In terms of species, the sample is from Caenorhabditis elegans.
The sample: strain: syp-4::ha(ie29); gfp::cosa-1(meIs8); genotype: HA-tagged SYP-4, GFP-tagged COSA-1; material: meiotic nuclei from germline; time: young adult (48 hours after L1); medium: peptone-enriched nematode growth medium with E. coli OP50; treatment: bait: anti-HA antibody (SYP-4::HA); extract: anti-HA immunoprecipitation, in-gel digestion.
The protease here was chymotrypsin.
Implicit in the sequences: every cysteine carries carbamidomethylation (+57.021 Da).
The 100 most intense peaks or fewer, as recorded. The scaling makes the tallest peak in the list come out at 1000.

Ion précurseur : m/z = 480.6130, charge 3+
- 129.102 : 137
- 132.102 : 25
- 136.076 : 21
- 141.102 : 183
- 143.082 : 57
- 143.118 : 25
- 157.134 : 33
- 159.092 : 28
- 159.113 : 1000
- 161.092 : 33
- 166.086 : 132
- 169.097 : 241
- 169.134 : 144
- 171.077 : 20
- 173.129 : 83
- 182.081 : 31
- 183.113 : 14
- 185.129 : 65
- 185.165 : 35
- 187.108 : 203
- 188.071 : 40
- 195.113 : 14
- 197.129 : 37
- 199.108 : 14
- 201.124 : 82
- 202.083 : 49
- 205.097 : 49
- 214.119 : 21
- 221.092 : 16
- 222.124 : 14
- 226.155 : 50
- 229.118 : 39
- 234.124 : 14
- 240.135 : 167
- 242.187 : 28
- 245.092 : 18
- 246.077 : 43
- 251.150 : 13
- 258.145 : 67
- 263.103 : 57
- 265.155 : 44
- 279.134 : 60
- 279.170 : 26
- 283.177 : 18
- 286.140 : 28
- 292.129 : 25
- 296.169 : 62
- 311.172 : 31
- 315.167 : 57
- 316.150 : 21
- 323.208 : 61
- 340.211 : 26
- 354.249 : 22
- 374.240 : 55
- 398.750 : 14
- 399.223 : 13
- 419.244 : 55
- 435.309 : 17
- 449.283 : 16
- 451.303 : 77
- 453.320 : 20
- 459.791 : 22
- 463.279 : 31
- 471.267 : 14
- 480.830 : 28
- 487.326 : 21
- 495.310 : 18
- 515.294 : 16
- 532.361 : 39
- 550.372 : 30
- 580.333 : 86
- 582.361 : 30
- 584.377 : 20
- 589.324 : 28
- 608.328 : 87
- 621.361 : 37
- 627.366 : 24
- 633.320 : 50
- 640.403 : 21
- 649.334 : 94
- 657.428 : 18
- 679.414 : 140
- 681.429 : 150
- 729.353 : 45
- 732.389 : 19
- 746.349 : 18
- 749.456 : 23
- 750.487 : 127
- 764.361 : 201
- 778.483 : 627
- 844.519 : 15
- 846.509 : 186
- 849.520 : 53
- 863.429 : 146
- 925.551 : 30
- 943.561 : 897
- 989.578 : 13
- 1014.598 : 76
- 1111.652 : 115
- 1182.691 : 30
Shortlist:
1) SVAAPAPPKKVEVF, probability 99%
Monoisotopic mass: 1438.8184 Da
Matched intensity: 53%
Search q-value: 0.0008
Measured neutral mass: 1438.817 Da
Peak annotations:
- 143.082: int. AA
- 159.113: a2
- 166.086: y1
- 169.097: b2-H2O
- 187.108: b2
- 195.113: int. PP
- 201.124: int. VE-CO
- 226.155: int. PK
- 229.118: int. VE
- 240.135: b3-H2O
- 258.145: b3
- 265.155: y2
- 311.172: b4-H2O
- 323.208: int. PPK
- 354.249: int. PKK
- 451.303: int. PPKK
- 453.320: int. PKKV
- 463.279: y8-H2O(2+)
- 550.372: int. PPKKV
- 582.361: int. PKKVE
- 621.361: y5
- 627.366: y12(2+)
- 679.414: int. PPKKVE
- 681.429: int. PKKVEV
- 749.456: y6
- 846.509: y7
- 925.551: y8-H2O
- 943.561: y8
- 1014.598: y9
- 1111.652: y10
- 1182.691: y11